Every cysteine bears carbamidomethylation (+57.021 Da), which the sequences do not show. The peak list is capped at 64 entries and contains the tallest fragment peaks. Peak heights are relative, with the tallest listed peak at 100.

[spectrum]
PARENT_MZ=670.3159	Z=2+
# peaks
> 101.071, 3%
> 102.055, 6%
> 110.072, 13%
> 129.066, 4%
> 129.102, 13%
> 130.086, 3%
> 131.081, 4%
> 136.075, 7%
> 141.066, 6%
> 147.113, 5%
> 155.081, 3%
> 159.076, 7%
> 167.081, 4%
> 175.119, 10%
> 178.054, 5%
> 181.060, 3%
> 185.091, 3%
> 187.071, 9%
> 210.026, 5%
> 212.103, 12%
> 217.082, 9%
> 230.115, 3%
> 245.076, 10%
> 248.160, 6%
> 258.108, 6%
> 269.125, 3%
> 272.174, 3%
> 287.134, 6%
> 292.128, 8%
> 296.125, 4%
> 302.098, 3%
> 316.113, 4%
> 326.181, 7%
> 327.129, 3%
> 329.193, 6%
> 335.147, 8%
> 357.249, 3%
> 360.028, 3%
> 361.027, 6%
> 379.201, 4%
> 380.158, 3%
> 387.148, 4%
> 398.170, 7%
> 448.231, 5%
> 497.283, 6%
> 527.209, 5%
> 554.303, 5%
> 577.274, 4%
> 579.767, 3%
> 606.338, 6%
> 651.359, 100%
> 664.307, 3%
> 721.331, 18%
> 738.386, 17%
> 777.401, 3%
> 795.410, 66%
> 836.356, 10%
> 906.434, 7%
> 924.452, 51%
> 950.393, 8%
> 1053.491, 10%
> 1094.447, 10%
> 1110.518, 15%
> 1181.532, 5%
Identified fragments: 175.12 [y1], 272.17 [y2], 329.19 [y3], 497.28 [y5], 554.30 [y6], 651.36 [y7], 326.18 [y7²⁺], 738.39 [y8], 795.41 [y9], 924.45 [y10], 1053.49 [y11], 1110.52 [y12], 159.08 [b2], 230.12 [b3], 287.13 [b4], 777.40 [y9-H2O], 906.43 [y10-H2O], 141.07 [b2-H2O], 212.10 [b3-H2O], 269.13 [b4-H2O], 398.17 [b5-H2O], 527.21 [b6-H2O], 131.08 [a2], 101.07 [int. AG-CO], 129.07 [int. AG], 155.08 [int. PG], 167.08 [int. SP-H2O], 185.09 [int. SP], 187.07 [int. GE], 258.11 [int. AGE], 316.11 [int. GEE], 387.15 [int. AGEE], 102.06 [imm. E]
Candidate: GTAGEEGSPGPAGPR [0.99]
Modifications: none
Chemical formula: C54H86N18O22
Monoisotopic mass: 1338.6164 Da
Error: +0.6 ppm
Bonds covered: 12 of 14
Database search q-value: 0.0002
From protein: Collagen, type XXII, alpha 1 (Col22a1, E9Q7P1)
Position in protein: 962-976
Taxon: Mus musculus
Stretches of unproven order: G1-T2, P11-A12

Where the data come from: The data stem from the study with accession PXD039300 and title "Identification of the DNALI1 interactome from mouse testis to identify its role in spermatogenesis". The sample originates from Mus musculus. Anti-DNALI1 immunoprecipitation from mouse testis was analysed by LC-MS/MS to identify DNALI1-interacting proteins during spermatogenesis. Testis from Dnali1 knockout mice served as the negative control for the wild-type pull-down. Recorded for this sample: material: testis; genotype: wild type; treatment: anti-DNALI1 immunoprecipitation; extract: anti-DNALI1 immunoprecipitate; method: Orbitrap Fusion HCD DDA. Enzymatic digestion was performed using trypsin. Note that fragments of known charge are reported as if singly charged.